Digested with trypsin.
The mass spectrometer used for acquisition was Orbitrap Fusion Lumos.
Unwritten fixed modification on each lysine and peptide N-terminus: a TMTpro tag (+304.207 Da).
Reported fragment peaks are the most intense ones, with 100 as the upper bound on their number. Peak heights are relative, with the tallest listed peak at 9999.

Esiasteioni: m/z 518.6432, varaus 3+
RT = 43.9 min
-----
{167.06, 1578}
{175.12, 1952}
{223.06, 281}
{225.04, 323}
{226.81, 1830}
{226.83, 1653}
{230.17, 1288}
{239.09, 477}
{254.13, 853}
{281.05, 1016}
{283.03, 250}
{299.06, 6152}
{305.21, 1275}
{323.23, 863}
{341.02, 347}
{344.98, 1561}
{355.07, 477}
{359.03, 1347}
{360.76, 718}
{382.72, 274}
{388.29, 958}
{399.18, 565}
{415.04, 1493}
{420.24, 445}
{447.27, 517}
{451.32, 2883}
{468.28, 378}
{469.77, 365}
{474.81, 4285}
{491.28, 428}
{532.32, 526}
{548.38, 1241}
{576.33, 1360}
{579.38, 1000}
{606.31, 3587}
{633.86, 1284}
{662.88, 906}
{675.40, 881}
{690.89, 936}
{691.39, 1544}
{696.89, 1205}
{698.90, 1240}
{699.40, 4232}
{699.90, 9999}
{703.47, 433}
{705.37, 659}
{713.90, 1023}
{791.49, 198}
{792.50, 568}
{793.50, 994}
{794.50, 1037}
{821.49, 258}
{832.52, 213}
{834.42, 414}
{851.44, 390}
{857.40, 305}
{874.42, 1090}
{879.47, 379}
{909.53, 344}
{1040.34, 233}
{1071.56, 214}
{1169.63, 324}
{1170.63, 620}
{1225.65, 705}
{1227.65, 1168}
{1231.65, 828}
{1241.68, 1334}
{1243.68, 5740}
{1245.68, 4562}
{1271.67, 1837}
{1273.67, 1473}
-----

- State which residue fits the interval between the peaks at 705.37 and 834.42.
  Here the gap is 129.05, a match for glutamate (E) with its residue mass of 129.04.

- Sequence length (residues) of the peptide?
  Length: 8 residues.

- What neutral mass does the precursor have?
  Applying (m/z − 1.00728) × 3 yields 1552.908 Da.

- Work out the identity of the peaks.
  175.12 y_1; 360.76 y_3^2+; 474.81 y_5^2+; 532.32 y_6^2+; 491.28 b_2; 606.31 b_3; 705.37 b_4; 834.42 b_5; 633.86 b_6^2+; 703.47 y_3-NH3; 832.52 y_4-NH3; 305.21 cleaved tag

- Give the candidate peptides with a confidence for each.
  GEDVEKLR, probability 0.98